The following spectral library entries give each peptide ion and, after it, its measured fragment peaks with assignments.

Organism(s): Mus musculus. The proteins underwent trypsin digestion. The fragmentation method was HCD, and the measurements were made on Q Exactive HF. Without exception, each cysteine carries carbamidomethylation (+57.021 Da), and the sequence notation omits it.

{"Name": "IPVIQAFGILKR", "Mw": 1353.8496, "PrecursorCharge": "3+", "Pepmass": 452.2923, "mass_to_charge": [110.072, 120.081, 129.103, 130.087, 131.118, 136.076, 141.066, 143.118, 147.113, 169.097, 169.134, 175.119, 183.150, 185.165, 187.072, 187.108, 191.118, 197.129, 201.124, 204.134, 207.113, 211.144, 215.103, 227.176, 229.119, 233.165, 235.108, 235.144, 240.135, 242.150, 242.187, 261.160, 263.103, 263.139, 282.120, 285.135, 286.188, 303.215, 310.213, 311.171, 313.187, 317.219, 342.203, 376.187, 416.298, 438.272, 440.237, 458.276, 464.287, 481.314, 509.309, 527.270, 529.383, 569.378, 577.372, 586.404, 664.328, 690.457, 733.473, 804.511, 811.398, 915.541, 932.569, 1045.654], "y": [26, 100, 17, 4, 6, 49, 5, 9, 5, 5, 52, 36, 6, 12, 3, 5, 4, 35, 8, 7, 8, 7, 6, 4, 5, 4, 7, 11, 3, 13, 5, 5, 9, 4, 3, 6, 5, 6, 12, 5, 7, 7, 6, 3, 26, 10, 7, 4, 9, 4, 9, 23, 8, 3, 4, 45, 14, 6, 26, 35, 7, 7, 25, 12], "ann": ["", "Imm-F", "", "", "", "", "", "", "", "", "internal PV-CO", "y1", "a2", "", "", "", "", "internal PV", "", "", "", "b2", "", "internal IL", "", "", "", "", "", "internal IQ", "internal LK", "", "", "", "", "", "y2-NH3", "y2", "b3", "", "internal IQA", "", "", "", "y3", "internal PVIQ", "", "y8-NH3^2", "", "", "internal PVIQA", "", "y4", "y5-NH3", "", "y5", "", "", "y6", "y7", "", "y8-NH3", "y8", "y9"]}
Estimated probability: 0.99

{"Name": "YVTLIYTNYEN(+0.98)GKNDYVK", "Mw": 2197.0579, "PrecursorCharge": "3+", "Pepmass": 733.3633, "mass_to_charge": [110.072, 119.050, 120.081, 129.103, 130.086, 136.076, 143.118, 147.113, 159.092, 175.119, 183.113, 187.144, 190.123, 192.102, 197.129, 199.181, 201.123, 215.139, 216.098, 227.067, 227.176, 235.144, 237.124, 244.166, 246.181, 247.108, 249.160, 250.119, 263.139, 265.119, 277.155, 293.114, 296.197, 303.304, 303.316, 310.213, 316.114, 320.161, 328.223, 346.177, 360.193, 361.151, 364.187, 378.203, 379.162, 387.151, 393.141, 409.245, 431.266, 459.262, 530.220, 638.316, 677.327, 792.352, 823.432, 921.449, 938.461, 1049.491, 1067.504, 1230.564, 1345.614, 1445.658, 1446.655, 1609.715], "y": [4, 4, 4, 20, 6, 100, 2, 12, 3, 4, 3, 28, 4, 4, 3, 5, 3, 23, 7, 2, 3, 52, 4, 2, 2, 3, 9, 4, 16, 5, 4, 3, 4, 3, 2, 2, 6, 2, 5, 15, 3, 3, 7, 2, 4, 5, 2, 4, 3, 3, 3, 4, 2, 3, 10, 2, 12, 2, 8, 4, 3, 2, 3, 2], "ann": ["", "", "", "y1-H2O", "y1-NH3", "Imm-Y", "", "y1", "", "", "internal VT-H2O", "internal TL-CO", "", "", "internal TL-H2O", "internal LI-CO", "internal VT", "internal TL", "internal TN", "", "internal LI", "a2", "internal YT-CO", "", "y2", "internal YT-H2O", "internal IY-CO", "", "b2", "internal YT", "internal IY", "internal YE", "", "", "", "internal TLI-H2O", "", "", "internal TLI", "b3-H2O", "internal IYT-H2O", "internal YTN-H2O", "b3", "internal IYT", "internal YTN", "", "internal NDY", "y3", "", "b4-H2O", "", "y5", "", "", "y7", "", "y8", "y9-H2O", "y9", "y10", "", "y12", "y12 13C", ""]}
Estimated probability: 0.99

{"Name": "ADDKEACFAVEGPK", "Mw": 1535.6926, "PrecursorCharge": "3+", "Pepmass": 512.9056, "mass_to_charge": [110.072, 115.022, 115.087, 120.081, 127.087, 129.103, 130.065, 130.087, 131.118, 132.081, 133.043, 136.076, 141.066, 142.032, 143.118, 147.113, 155.082, 159.077, 159.092, 169.134, 170.060, 173.092, 175.119, 183.113, 187.072, 197.129, 201.123, 209.092, 209.104, 215.139, 225.124, 226.119, 226.155, 229.118, 232.112, 237.135, 240.135, 244.129, 244.166, 251.150, 258.145, 276.157, 279.134, 286.140, 301.187, 363.187, 412.219, 430.194, 430.230, 470.189, 529.299, 541.226, 559.238, 559.310, 600.336, 630.274, 674.336, 732.371, 747.404, 790.305, 869.432, 907.432, 978.472, 1107.511], "y": [64, 7, 7, 100, 14, 98, 6, 21, 9, 13, 24, 31, 30, 6, 17, 31, 16, 10, 33, 18, 40, 9, 12, 8, 15, 39, 13, 7, 8, 18, 11, 16, 16, 8, 8, 8, 14, 9, 34, 8, 20, 10, 17, 6, 81, 9, 23, 6, 31, 6, 37, 11, 14, 9, 51, 11, 9, 6, 27, 9, 6, 7, 13, 6], "ann": ["", "", "", "Imm-F", "internal GP-CO", "y1-H2O", "", "y1-NH3", "", "", "Imm-C(cam)", "", "", "", "", "y1", "internal GP", "a2", "", "", "", "", "", "", "b2", "", "internal VE-CO", "", "", "", "", "", "y2-H2O", "internal VE", "", "", "internal KE-H2O", "internal DK", "y2", "", "internal KE", "", "", "internal VEG", "y3", "", "y4-H2O", "b4", "y4", "", "y5", "b5-H2O", "b5", "", "y6", "b6", "", "", "y7", "b7", "", "y8", "y9", "y10"]}
Estimated probability: 0.99

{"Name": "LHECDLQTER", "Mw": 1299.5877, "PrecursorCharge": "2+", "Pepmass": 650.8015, "mass_to_charge": [110.072, 115.087, 116.071, 116.715, 120.081, 129.103, 136.076, 138.067, 158.093, 166.061, 175.119, 178.134, 181.098, 190.134, 194.093, 205.145, 206.129, 207.161, 221.104, 223.156, 226.119, 233.140, 234.124, 239.114, 240.135, 242.150, 249.099, 251.151, 251.161, 267.109, 269.125, 272.070, 276.065, 287.135, 303.310, 304.162, 318.120, 362.182, 380.194, 387.097, 388.183, 389.150, 405.108, 405.209, 487.270, 500.181, 514.299, 515.258, 516.241, 517.209, 533.269, 542.167, 594.261, 634.304, 646.354, 655.252, 729.288, 761.381, 903.398, 904.383, 921.411, 1006.425, 1032.443, 1050.454], "y": [93, 3, 3, 2, 2, 9, 10, 4, 7, 42, 38, 24, 2, 3, 3, 3, 4, 3, 6, 32, 3, 2, 46, 15, 2, 3, 11, 100, 2, 26, 2, 3, 3, 2, 3, 7, 4, 6, 24, 9, 5, 3, 4, 8, 3, 2, 3, 2, 3, 2, 7, 6, 15, 3, 47, 5, 2, 12, 2, 2, 60, 2, 14, 99], "ann": ["Imm-H", "", "", "", "", "", "", "", "y1-NH3", "", "y1", "", "", "", "", "", "", "", "", "a2", "", "b2-H2O", "", "internal HE-CO", "", "internal LQ", "internal HE-H2O", "b2", "", "internal HE", "", "", "internal CD", "y2-NH3", "", "y2", "", "b3-H2O", "b3", "internal ECD-H2O", "y3-NH3", "internal CDL", "internal ECD", "y3", "", "", "", "y4-H2O", "y4-NH3", "internal CDLQ", "y4", "internal HECD", "y9^2", "", "y5", "b5", "", "y6", "y7-H2O", "y7-NH3", "y7", "", "y8-H2O", "y8"]}
Estimated probability: 0.99